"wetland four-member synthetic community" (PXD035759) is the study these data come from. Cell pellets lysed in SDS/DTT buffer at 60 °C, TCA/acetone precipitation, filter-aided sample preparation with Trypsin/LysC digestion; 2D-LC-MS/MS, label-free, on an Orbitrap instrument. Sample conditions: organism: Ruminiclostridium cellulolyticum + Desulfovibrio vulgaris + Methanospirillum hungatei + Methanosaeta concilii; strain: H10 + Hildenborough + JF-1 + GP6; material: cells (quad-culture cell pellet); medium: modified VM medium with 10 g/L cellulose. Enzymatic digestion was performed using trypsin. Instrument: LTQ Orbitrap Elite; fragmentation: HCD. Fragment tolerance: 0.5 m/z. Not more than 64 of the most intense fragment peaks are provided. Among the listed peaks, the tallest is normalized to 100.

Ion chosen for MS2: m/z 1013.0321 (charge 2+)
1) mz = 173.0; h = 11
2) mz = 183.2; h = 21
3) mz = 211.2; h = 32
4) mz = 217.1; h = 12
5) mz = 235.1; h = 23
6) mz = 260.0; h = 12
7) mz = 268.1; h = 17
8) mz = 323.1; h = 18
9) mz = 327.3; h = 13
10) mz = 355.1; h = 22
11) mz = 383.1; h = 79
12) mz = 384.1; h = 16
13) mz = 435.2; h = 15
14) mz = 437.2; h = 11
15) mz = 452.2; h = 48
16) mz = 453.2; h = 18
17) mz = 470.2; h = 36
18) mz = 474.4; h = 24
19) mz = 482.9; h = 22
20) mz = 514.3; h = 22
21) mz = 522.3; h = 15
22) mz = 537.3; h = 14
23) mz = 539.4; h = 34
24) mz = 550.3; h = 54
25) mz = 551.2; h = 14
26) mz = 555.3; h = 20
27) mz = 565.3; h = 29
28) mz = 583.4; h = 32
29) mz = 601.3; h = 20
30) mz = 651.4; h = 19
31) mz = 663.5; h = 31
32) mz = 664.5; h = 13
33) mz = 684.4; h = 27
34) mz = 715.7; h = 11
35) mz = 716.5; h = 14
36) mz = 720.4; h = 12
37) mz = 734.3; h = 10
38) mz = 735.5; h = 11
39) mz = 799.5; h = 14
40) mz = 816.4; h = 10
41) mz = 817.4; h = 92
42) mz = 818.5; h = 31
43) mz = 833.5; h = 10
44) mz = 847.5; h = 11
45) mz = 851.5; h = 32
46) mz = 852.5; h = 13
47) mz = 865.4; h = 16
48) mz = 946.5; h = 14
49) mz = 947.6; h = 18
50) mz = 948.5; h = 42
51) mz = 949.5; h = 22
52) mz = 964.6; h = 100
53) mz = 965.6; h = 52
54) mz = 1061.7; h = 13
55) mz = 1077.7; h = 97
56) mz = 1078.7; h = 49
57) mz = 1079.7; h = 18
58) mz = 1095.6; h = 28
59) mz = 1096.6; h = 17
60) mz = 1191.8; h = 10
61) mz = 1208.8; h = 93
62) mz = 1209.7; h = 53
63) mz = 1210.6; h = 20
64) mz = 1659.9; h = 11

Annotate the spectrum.
235.1 [y2], 435.2 [y4], 720.4 [y7], 817.4 [y8], 948.5 [y9], 1061.7 [y10], 211.2 [b2], 663.5 [b6], 865.4 [b8], 964.6 [b9], 1077.7 [b10], 1208.8 [b11], 217.1 [y2-H2O], 799.5 [y8-H2O], 847.5 [b8-H2O], 946.5 [b9-H2O], 947.6 [b9-NH3], 1191.8 [b11-NH3], 1659.9 [b16-H2O], 183.2 [a2], 522.3 [a5], 550.3 [y5 or b5], 664.5 [b6 M+1], 818.5 [y8 M+1], 949.5 [y9 M+1], 965.6 [b9 M+1], 1078.7 [b10 M+1], 1209.7 [b11 M+1]

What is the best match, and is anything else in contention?
  IPPQNITTVIMPLGDSITD: confident